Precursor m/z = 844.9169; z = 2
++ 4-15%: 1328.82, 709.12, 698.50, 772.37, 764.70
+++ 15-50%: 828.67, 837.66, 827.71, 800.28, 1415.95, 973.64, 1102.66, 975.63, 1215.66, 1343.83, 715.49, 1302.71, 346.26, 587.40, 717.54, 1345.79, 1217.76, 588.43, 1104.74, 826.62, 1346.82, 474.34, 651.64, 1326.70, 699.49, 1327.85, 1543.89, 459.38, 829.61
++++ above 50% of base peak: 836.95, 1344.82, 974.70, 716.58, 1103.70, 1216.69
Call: [Carbamidomethyl]-C[Carbamidomethyl]KQLEEEQQALQK (50%) or C[Carbamidomethyl]K[Carbamidomethyl]QLEEEQQALQK (35%)
Positional isomers that this scan does not fully resolve.
Protein: Tropomyosin beta chain (TPM2, P07951) | Organism: Homo sapiens | Precursor neutral mass: 1687.819 Da
Fragment assignments under the best match: 974.70 [b7], 716.58 [b5], 973.64 [y8], 1102.66 [y9], 975.63 [b7 M+1], 1215.66 [y10], 1343.83 [y11], 715.49 [y6], 346.26 [b2], 587.40 [b4 or y5], 717.54 [b5 M+1], 826.62 [y7-H2O], 474.34 [b3], 651.64 [b10(2+)], 1326.70 [y11-NH3], 699.49 [b5-NH3], 1327.85 [y11-NH3 M+1], 459.38 [y4], 698.50 [b5-H2O or y6-NH3]

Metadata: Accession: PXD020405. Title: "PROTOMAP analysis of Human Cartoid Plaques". This sample is of Homo sapiens origin. The enzyme used for digestion was trypsin. These are CID spectra. The fragment scans are low resolution (about ±0.5 m/z).